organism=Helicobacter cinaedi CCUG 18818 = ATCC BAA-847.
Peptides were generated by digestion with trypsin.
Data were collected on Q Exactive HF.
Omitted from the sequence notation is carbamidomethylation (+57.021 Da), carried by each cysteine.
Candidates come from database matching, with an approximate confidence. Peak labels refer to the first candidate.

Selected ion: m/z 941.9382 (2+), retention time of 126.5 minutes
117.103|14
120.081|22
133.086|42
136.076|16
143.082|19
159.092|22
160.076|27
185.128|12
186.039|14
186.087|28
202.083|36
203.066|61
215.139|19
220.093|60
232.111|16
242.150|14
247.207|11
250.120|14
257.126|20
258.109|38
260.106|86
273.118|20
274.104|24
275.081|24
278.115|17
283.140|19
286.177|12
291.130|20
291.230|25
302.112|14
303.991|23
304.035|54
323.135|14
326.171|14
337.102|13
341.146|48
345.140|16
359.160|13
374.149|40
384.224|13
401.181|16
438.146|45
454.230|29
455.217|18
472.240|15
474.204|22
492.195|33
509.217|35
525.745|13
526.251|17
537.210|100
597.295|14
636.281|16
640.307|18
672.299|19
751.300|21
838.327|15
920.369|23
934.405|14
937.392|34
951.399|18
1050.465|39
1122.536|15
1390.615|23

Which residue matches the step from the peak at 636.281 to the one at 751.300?
It works out to 115.019, which fits aspartate (D) (residue mass 115.027).

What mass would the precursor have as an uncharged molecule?
1881.862 Da, the result of (m/z minus 1.00728) times 2.

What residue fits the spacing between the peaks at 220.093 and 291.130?
The gap comes to 71.037. The residue that fits is alanine (A), residue mass 71.037.

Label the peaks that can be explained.
537.210,b4
260.106,b2
203.066,y2-NH3
220.093,y2
438.146,int. CNY
374.149,b3
1050.465,b8
258.109,int. QE
202.083,y2-H2O
509.217,a4
937.392,b7
186.087,int. AN
275.081,int. CN
274.104,y3-NH3
1390.615,b11-H2O
920.369,b7-NH3
159.092,immonium W
751.300,b6
273.118,y3-H2O
257.126,int. AAN
291.130,y3
215.139,int. TI
143.082,int. AA
278.115,int. NY
401.181,int. VDW
636.281,b5
136.076,immonium Y
345.140,y4-NH3
232.111,a2
472.240,int. IQET
302.112,int. DW
242.150,int. IQ
250.120,int. NY-CO
185.128,int. IA
286.177,int. TIA

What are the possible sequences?
VCNYVDWIQETIAANS
Chance of being right: 0.99

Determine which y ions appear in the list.
y2 and y3.

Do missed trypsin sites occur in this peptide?
No.

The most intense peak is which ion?
The identity of the m/z 537.210 peak is b4: the first 4 residues (VCNY), charge 1+.

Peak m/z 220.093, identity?
At m/z 220.093 the ion is y2, which denotes the last 2 residues (NS), charge 1+.